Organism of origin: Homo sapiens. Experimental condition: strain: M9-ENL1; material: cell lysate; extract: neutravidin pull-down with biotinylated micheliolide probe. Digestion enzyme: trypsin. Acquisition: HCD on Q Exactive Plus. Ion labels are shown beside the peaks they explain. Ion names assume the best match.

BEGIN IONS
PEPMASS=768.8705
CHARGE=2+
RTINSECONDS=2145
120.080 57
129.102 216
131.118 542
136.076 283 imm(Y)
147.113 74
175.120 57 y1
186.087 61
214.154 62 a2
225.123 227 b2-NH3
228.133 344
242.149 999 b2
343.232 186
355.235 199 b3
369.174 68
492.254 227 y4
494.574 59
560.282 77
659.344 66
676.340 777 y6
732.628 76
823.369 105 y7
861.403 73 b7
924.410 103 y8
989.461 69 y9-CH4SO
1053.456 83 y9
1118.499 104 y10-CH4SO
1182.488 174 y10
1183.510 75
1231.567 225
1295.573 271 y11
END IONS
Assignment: LQLEETM[+15.9949]PSPYGR
Probability: 99%
Other possibilities: nothing close
Mods: oxidation on M7
Elemental formula: C66H105N17O23S
Monoisotopic mass: 1535.7290 Da
Intensity explained: 64%
Cleavages seen: 8 of 12
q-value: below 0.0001
Source protein: DNA topoisomerase 2-beta (TOP2B, Q02880)
Species: Homo sapiens
Stretches of unproven order: L1-Q2, P8-S9, P10-G12